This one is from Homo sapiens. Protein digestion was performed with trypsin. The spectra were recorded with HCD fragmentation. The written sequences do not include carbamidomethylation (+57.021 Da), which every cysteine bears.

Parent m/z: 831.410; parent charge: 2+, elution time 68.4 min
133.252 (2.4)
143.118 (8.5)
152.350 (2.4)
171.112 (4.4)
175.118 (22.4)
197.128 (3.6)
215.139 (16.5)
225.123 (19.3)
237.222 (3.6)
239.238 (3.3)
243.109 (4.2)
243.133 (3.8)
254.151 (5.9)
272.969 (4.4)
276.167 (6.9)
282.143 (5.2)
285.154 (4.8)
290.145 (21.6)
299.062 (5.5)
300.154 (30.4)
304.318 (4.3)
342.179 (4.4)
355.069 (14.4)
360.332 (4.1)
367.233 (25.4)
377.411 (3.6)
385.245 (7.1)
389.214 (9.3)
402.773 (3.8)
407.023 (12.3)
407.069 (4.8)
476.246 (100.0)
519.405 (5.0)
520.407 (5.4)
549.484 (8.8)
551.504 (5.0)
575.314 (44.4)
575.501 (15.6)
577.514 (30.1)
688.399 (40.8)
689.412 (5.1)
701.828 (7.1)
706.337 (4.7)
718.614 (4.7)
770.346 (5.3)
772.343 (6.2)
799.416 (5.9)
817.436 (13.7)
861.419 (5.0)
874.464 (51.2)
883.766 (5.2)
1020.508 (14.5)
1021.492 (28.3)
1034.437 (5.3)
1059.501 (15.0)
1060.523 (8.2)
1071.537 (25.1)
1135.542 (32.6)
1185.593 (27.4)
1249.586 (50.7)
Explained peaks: {"175.12": "y1 +R", "290.15": "y2 +D", "389.21": "y3 +V", "476.25": "y4 +S", "575.31": "y5 +V", "688.40": "y6 +L", "817.44": "y7 +E", "874.46": "y8 +G", "1021.49": "y9 +M[+15.9949]", "1135.54": "y10 +N", "1249.59": "y11 +N", "243.13": "b2 +EL", "300.15": "b3 +G", "1071.54": "y10-CH4SO", "701.83": "y13-NH3++", "225.12": "b2-H2O", "282.14": "b3-H2O", "770.35": "b7-H2O", "215.14": "a2", "799.42": "precursor-CH4SO++", "143.12": "LG-CO internal", "171.11": "LG internal", "285.15": "GIN internal", "342.18": "INN internal"}
Best candidate: ELGINNM[+15.9949]GELVSVDR
Confidence in the match: near certain
Competing matches: none found
Monoisotopic mass: 1660.8090 Da; Bond coverage: 13 of 14; Source protein: Leucine-rich repeat neuronal protein 1 (LRRN1, Q6UXK5); Residues: 291-305; Stretches of unproven order: E1-L2